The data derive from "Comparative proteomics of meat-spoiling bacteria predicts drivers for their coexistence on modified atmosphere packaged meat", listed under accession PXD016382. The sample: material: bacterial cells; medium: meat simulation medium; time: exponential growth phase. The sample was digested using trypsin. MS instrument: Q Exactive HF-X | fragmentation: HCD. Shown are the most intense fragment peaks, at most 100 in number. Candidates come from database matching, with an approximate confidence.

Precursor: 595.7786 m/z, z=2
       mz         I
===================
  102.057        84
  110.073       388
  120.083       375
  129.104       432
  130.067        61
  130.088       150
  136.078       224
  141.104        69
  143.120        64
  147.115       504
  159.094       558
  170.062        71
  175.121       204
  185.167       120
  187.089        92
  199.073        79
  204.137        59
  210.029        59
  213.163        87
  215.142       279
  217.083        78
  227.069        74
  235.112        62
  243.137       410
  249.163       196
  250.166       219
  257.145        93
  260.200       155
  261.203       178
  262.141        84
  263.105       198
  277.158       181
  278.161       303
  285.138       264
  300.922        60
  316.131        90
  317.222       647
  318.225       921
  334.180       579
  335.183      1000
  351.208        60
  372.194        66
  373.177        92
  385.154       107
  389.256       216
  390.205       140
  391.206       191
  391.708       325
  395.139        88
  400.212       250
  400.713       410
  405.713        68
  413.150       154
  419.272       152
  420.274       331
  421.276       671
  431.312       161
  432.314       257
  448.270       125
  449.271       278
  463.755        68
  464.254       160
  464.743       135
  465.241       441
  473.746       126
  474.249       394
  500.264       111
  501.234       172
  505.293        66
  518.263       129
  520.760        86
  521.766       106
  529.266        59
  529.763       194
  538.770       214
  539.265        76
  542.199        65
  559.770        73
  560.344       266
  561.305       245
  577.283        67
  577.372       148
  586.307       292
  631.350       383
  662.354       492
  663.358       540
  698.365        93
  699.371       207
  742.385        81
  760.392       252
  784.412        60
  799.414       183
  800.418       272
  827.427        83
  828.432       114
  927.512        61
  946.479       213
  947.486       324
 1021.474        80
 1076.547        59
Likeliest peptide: EDWELQQDK
How sure: 99%
Formula: C51H75N13O20; Calculated mass: 1189.5251 Da; Precursor mass error: +14.7 ppm; Explained intensity: 18%; Protein match: DUF2130 domain-containing protein (KII88_09170, A0AB35G1K9); Position in protein: 56-64; Organism: Leuconostoc gelidum; Residues the ladder does not order: E1-D2
Labelled peaks: y1 (147.115), y2 (262.141), y3 (390.205), y4 (518.263), y5 (631.350), y6 (760.392), y7 (946.479), y7^2 (473.746), y1-18 (129.104), y1-17 (130.088), y3-18 (372.194), y3-17 (373.177), y4-17 (501.234), y6-18 (742.385), b2-18 (227.069), b3-18 (413.150), b4-18 (542.199), a1 (102.057), a2 (217.083), imm. W (159.094)
Likely interfering peptide: IEFHTGDTLR (2+, m/z 594.81): y1 (175.121), b2 (243.137), y3 (389.256), y5 (561.305), y6 (662.354), y7 (799.414)